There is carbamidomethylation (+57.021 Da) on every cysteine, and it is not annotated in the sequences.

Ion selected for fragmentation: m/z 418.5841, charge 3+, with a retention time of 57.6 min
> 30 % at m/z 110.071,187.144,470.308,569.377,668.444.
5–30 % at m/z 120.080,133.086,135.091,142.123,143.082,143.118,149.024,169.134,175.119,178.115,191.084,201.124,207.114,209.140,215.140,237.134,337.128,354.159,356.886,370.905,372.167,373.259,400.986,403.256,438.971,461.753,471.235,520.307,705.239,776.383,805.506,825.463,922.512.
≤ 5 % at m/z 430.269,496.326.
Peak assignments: [(110.071, "immonium H"), (120.080, "immonium F"), (175.119, "y1+"), (187.144, "a2+"), (201.124, "internal IS"), (209.140, "internal HV-CO"), (215.140, "b2+"), (237.134, "internal HV"), (354.159, "internal SFH-H2O"), (372.167, "internal SFH"), (373.259, "y3+"), (403.256, "y7++"), (470.308, "y4+"), (471.235, "internal SFHV"), (520.307, "y9++"), (569.377, "y5+"), (668.444, "y6+"), (805.506, "y7+")]
Best hit: TISFHVVPVVR
Probability: 99%
Elemental formula: C59H96N16O14
Calculated mass: 1252.7292 Da
Precursor error: +1.0 ppm
Share of listed intensity explained: 70%
Cleavages seen: 7 of 10
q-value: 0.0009
Protein's organism: Homo sapiens
Observed mass: 1252.730 Da
Stretches of unproven order: T1-I2, S3-F4

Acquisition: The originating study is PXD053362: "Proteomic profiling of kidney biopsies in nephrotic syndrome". The sample material stems from Homo sapiens. Sample conditions: material: laser-microdissected kidney biopsy tissue (FFPE); clinical group: idiopathic nephrotic syndrome. Digest: trypsin. Tandem mass spectra were obtained on Orbitrap Exploris 480 by means of HCD fragmentation.